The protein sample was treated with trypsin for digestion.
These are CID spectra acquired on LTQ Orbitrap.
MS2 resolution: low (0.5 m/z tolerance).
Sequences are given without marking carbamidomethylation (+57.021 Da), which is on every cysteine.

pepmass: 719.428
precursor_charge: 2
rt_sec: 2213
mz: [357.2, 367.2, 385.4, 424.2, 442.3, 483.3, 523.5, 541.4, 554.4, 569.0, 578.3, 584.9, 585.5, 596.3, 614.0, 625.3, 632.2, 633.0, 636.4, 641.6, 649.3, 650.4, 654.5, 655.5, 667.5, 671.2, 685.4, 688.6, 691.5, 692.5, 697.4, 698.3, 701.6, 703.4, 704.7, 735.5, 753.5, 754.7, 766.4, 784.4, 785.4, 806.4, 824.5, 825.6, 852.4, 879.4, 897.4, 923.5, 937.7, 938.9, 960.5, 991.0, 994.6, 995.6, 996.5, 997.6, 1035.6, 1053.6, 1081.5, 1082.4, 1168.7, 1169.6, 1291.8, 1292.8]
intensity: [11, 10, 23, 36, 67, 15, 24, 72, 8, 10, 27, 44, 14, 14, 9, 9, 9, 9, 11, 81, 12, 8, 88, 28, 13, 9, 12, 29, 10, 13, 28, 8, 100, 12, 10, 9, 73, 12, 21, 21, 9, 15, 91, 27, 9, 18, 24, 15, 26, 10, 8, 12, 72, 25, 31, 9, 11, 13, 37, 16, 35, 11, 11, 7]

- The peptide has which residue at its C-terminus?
  Residue: lysine (K).

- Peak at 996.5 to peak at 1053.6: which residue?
  Difference 57.1, in line with glycine (G) (residue mass 57.0).

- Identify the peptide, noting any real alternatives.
  GVLSSGLAVLVGTHK
Conf.: 99%

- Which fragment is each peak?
  y3 +THK at 385.4; y4 +G at 442.3; y5 +V at 541.4; y6 +L at 654.5; y7 +V at 753.5; y8 +A at 824.5; y9 +L at 937.7; y10 +G at 994.6; y11 +S at 1081.5; y12 +S at 1168.7; y12 2+ at 584.9; y13 2+ +L at 641.6; b4 at 357.2; b8 at 685.4; b9 +V at 784.4; b11 +LV at 996.5; b12 +G at 1053.6; b14 +TH at 1291.8; y3-H2O at 367.2; y6-H2O at 636.4; y7-H2O at 735.5; b6-H2O at 483.3; b7-H2O at 596.3; b8-H2O at 667.5; b12-H2O at 1035.6; y6 isotope at 655.5; y7 isotope at 754.7; b9 isotope at 785.4; y8 isotope at 825.6; y10 isotope at 995.6; b11 isotope at 997.6; y11 isotope at 1082.4; y12 isotope at 1169.6; b14 isotope at 1292.8

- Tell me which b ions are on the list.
  b4, b8, b9, b11, b12 and b14.

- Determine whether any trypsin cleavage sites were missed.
  Missed cleavages: none.

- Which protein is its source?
  Aminopeptidase, putative (Tb11.02.4440, Q385B0), residues 40 to 54.

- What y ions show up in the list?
  y3, y4, y5, y6, y7, y8, y9, y10, y11, y12 and y13.